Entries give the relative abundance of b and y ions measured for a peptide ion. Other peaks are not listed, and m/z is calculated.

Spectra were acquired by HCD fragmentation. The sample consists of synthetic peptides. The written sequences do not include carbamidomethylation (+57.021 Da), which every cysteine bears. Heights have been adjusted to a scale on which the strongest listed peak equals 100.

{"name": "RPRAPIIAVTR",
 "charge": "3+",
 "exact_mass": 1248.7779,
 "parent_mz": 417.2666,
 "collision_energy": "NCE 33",
 "peak_list": {"175.119": [71.7, "y1"], "205.635": [27.2, "b3 2+"], "241.153": [9.5, "b4 2+"], "254.161": [7.1, "b2"], "276.167": [10.2, "y2"], "289.680": [4.2, "b5 2+"], "346.222": [14.6, "b6 2+"], "375.235": [28.9, "y3"], "402.764": [20.4, "b7 2+"], "438.282": [54.4, "b8 2+"], "446.272": [100.0, "y4"], "487.817": [27.0, "b9 2+"], "498.819": [3.2, "y9 2+"], "538.340": [7.8, "b10 2+"], "547.346": [71.2, "y10 2+"], "559.356": [77.1, "y5"], "672.440": [13.3, "y6"], "691.436": [4.3, "b6"], "769.493": [34.7, "y7"], "840.530": [14.0, "y8"], "875.557": [5.5, "b8"]}}

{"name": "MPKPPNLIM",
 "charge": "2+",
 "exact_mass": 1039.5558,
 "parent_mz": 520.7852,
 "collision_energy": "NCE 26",
 "peak_list": {"150.058": [24.5, "y1"], "229.101": [4.1, "b2"], "263.142": [25.1, "y2"], "333.176": [4.4, "b6 2+"], "357.195": [5.8, "b3"], "376.226": [6.4, "y3"], "389.718": [86.9, "b7 2+"], "446.260": [49.5, "b8 2+"], "454.248": [1.0, "b4"], "455.265": [34.6, "y8 2+"], "665.344": [8.8, "b6"], "684.375": [21.1, "y6"], "778.428": [100.0, "b7"], "812.470": [13.1, "y7"], "891.512": [23.4, "b8"], "909.523": [56.9, "y8"]}}

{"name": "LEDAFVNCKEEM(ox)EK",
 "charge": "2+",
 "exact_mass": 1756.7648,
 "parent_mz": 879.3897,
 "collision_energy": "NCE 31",
 "peak_list": {"147.113": [14.2, "y1"], "243.134": [41.4, "b2"], "276.155": [12.2, "y2"], "358.161": [84.1, "b3"], "423.191": [20.9, "y3"], "429.198": [50.8, "b4"], "485.204": [2.8, "y7 2+"], "542.226": [9.7, "y8 2+"], "552.233": [18.9, "y4"], "576.266": [31.7, "b5"], "591.760": [14.4, "y9 2+"], "665.294": [32.7, "y10 2+"], "668.298": [2.7, "b11 2+"], "675.335": [12.2, "b6"], "681.276": [24.2, "y5"], "700.813": [46.7, "y11 2+"], "758.326": [53.9, "y12 2+"], "789.378": [6.2, "b7"], "806.337": [2.3, "b13 2+"], "809.371": [19.3, "y6"], "822.848": [21.4, "y13 2+"], "949.408": [3.8, "b8"], "969.402": [31.8, "y7"], "1077.503": [1.9, "b9"], "1083.445": [100.0, "y8"], "1182.513": [69.1, "y9"], "1206.546": [6.3, "b10"], "1329.581": [33.5, "y10"], "1335.589": [10.3, "b11"], "1400.618": [7.9, "y11"], "1482.624": [3.5, "b12"], "1515.645": [16.8, "y12"]}}

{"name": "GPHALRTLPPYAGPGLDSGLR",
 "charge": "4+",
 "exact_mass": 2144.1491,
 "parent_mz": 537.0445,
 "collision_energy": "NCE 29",
 "peak_list": {"155.081": [12.6, "b2"], "175.119": [9.1, "y1"], "288.203": [5.0, "y2"], "292.140": [3.5, "b3"], "315.187": [12.2, "b9 3+"], "330.687": [3.2, "y6 2+"], "345.224": [12.2, "y3"], "347.538": [1.8, "b10 3+"], "363.178": [3.7, "b4"], "407.725": [100.0, "y8 2+"], "423.751": [18.3, "b8 2+"], "425.572": [3.9, "b12 3+"], "432.257": [42.8, "y4"], "436.235": [25.2, "y9 2+"], "444.579": [2.8, "b13 3+"], "472.277": [52.6, "b9 2+"], "495.937": [2.1, "b15 3+"], "520.804": [41.7, "b10 2+"], "547.283": [80.2, "y5"], "602.335": [62.6, "b11 2+"], "637.854": [40.7, "b12 2+"], "660.367": [24.9, "y6"], "666.365": [85.5, "b13 2+"], "717.389": [50.9, "y7"], "733.410": [4.6, "b7"], "743.402": [28.9, "b15 2+"], "757.404": [5.3, "y15 2+"], "814.442": [20.4, "y8"], "846.494": [26.7, "b8"], "871.463": [12.8, "y9"], "942.500": [2.5, "y10"], "1203.663": [2.5, "b11"]}}

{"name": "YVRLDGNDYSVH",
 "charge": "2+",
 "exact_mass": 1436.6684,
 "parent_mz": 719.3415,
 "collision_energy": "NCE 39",
 "peak_list": {"156.077": [100.0, "y1"], "255.145": [8.4, "y2"], "263.139": [4.5, "b2"], "342.177": [3.0, "y3"], "409.711": [0.4, "b7 2+"], "419.240": [5.9, "b3"], "467.225": [2.6, "b8 2+"], "505.241": [1.3, "y4"], "532.324": [1.7, "b4"], "647.351": [18.9, "b5"], "704.373": [1.9, "b6"], "791.332": [0.4, "y7"], "818.416": [4.2, "b7"], "906.359": [0.3, "y8"], "933.442": [37.0, "b8"], "1096.506": [2.9, "b9"], "1175.544": [0.3, "y10"], "1183.538": [6.5, "b10"], "1282.606": [1.2, "b11"]}}

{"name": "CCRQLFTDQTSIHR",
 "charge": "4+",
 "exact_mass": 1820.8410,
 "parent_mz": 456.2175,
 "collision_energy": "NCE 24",
 "peak_list": {"175.119": [20.7, "y1"], "256.651": [9.3, "y4 2+"], "303.118": [48.2, "b4 2+"], "307.174": [8.0, "y5 2+"], "312.178": [57.8, "y2"], "359.660": [50.7, "b5 2+"], "368.853": [7.4, "y9 3+"], "371.204": [22.6, "y6 2+"], "425.262": [56.1, "y3"], "428.717": [36.3, "y7 2+"], "433.194": [24.4, "b6 2+"], "479.241": [93.6, "y8 2+"], "501.267": [5.6, "y12 3+"], "512.294": [100.0, "y4"], "541.231": [49.0, "b8 2+"], "552.775": [85.0, "y9 2+"], "605.228": [35.9, "b4"], "609.317": [7.3, "y10 2+"], "613.342": [64.8, "y5"], "718.312": [49.1, "b5"], "741.400": [20.2, "y6"], "856.427": [7.4, "y7"], "865.381": [7.6, "b6"]}}

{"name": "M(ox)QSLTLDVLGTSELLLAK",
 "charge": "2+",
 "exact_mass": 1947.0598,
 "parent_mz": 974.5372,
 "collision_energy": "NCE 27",
 "peak_list": {"218.150": [22.4, "y2"], "276.101": [64.7, "b2"], "331.234": [18.4, "y3"], "363.133": [39.9, "b3"], "476.217": [20.0, "b4"], "557.402": [17.0, "y5"], "773.477": [13.8, "y7"], "931.546": [100.0, "y9"], "1017.529": [17.3, "b9"], "1044.630": [51.1, "y10"], "1143.698": [31.8, "y11"], "1258.725": [64.6, "y12"], "1371.809": [47.3, "y13"], "1472.857": [70.9, "y14"], "1672.973": [38.1, "y16"]}}